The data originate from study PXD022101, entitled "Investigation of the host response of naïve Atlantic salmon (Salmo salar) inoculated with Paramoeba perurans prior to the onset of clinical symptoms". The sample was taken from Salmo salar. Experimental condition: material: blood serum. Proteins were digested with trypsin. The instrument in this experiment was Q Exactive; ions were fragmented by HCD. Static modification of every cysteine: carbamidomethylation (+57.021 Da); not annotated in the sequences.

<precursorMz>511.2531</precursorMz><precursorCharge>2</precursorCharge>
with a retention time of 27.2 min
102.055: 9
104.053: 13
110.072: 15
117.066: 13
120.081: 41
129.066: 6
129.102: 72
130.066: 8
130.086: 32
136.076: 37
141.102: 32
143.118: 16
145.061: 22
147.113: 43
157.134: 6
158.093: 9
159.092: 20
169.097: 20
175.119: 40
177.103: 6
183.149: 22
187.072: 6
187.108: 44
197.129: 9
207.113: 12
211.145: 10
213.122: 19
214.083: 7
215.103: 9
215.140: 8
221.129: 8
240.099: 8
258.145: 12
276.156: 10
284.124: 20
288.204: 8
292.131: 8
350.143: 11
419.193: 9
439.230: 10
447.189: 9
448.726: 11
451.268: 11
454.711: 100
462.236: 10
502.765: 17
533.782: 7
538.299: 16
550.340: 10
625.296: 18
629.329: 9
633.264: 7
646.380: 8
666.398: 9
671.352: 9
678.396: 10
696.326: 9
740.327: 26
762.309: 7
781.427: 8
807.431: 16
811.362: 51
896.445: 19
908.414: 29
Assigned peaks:
y(1) +K: 147.11
y(2) +E: 276.16
y(3) +W: 462.24
y(4) +Y: 625.30
y(5) +D: 740.33
y(6) +A: 811.36
y(7) +P: 908.41
y(7)^2: 454.71
b(2) +LP: 211.15
y(1)-H2O: 129.10
y(1)-NH3: 130.09
y(2)-H2O: 258.15
a(2): 183.15
internal PAD: 284.12
internal PADY: 447.19
internal PADYW: 633.26
internal PADYWE: 762.31
immonium E: 102.06
immonium Y: 136.08
immonium W: 159.09
Possible peptides:
  LPADYWEK, 0.99
Modified residues: none
Molecular formula: C49H68N10O14
Monoisotopic mass: 1020.4916 Da
Precursor mass error: +0.0 ppm
Share of listed intensity explained: 48%
Backbone bonds with an ion: 7 of 7
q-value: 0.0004
Observed mass: 1020.492 Da